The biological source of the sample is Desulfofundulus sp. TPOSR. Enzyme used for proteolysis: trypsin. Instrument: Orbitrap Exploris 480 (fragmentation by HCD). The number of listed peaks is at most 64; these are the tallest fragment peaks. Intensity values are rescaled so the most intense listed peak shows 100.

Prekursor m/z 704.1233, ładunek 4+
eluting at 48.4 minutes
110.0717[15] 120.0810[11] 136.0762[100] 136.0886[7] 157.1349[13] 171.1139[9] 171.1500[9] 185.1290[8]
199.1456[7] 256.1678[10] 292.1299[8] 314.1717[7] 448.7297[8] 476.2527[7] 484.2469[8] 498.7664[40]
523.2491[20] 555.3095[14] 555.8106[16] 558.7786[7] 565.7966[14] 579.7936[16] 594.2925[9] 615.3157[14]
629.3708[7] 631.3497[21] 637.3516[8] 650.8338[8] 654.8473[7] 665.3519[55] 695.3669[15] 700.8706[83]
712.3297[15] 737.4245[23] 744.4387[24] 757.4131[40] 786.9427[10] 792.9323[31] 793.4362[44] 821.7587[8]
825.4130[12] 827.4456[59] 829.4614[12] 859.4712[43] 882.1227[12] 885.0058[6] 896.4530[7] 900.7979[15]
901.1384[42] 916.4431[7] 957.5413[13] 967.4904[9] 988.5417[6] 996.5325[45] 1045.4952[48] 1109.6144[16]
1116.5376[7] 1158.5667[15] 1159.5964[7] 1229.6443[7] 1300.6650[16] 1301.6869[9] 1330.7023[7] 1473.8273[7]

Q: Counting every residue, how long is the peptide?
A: 26 amino acid residues.

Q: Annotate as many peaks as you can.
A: 631.35 -> y6, 744.44 -> y7 +I, 859.47 -> y8 +D, 996.53 -> y9 +H, 498.77 -> y9(2+), 1109.61 -> y10 +L, 555.31 -> y10(2+), 665.35 -> y12(2+) +GY, 700.87 -> y13(2+) +A, 757.41 -> y14(2+) +I, 792.93 -> y15(2+) +A, 885.01 -> y17(2+) +LA, 827.45 -> y23(3+), 900.80 -> y25(3+) +GY, 171.11 -> b2 +LG, 916.44 -> b8, 1045.50 -> b9 +E, 523.25 -> b9(2+), 1158.57 -> b10 +L, 579.79 -> b10(2+), 615.32 -> b11(2+) +A, 1300.67 -> b12 +A, 650.83 -> b12(2+), 157.13 -> int. LA-CO, 171.15 -> int. VV-CO, 185.13 -> int. LA, 199.15 -> int. VV, 256.17 -> int. LAA, 292.13 -> int. AGY, 314.17 -> int. AEL, 712.33 -> int. PEREAE, 110.07 -> imm(H), 136.08 -> imm(Y), 555.81 -> y10(2+)+i, 793.44 -> y15(2+)+i, 901.14 -> y25(3+)+i

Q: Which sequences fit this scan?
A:
* LGYPEREAELAAIAGYLHDIGNVVSR - 99%

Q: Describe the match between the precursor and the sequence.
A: By calculation the m/z is 704.1200, which means an error of +4.7 ppm.

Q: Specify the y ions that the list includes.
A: y6, y7, y8, y9, y10, y12, y13, y14, y15, y17, y23 and y25.